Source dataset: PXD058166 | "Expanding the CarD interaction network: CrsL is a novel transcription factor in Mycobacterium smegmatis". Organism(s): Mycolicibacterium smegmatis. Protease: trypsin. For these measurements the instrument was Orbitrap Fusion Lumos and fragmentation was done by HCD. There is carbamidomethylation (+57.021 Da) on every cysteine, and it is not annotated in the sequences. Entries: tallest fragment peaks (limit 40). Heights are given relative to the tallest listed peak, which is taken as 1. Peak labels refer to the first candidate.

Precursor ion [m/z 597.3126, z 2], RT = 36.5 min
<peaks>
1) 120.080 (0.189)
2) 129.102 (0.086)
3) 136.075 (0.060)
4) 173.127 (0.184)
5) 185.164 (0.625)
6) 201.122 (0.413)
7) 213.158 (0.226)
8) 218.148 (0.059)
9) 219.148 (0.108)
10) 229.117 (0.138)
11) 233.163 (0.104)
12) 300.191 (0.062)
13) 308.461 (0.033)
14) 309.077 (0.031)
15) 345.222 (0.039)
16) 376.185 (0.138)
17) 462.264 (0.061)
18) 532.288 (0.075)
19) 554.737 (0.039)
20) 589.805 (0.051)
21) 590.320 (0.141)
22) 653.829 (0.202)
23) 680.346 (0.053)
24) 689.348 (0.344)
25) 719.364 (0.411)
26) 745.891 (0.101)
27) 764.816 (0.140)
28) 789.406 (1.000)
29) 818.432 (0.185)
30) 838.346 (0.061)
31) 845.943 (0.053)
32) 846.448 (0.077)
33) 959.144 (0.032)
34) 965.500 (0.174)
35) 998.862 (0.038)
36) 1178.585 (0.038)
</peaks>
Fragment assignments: y4 at 462.264, y5 at 590.320, y6 at 719.364, y7 at 818.432, y8 at 965.500, b2 at 229.117, b3 at 376.185, a2 at 201.122, imm(F) at 120.080
Call: DIFVEQTVSR (confident, 99%)
Molecular formula: C52H84N14O18
Precursor error: +1.5 ppm
Backbone bonds with an ion: 5 of 9
Observed mass: 1192.611 Da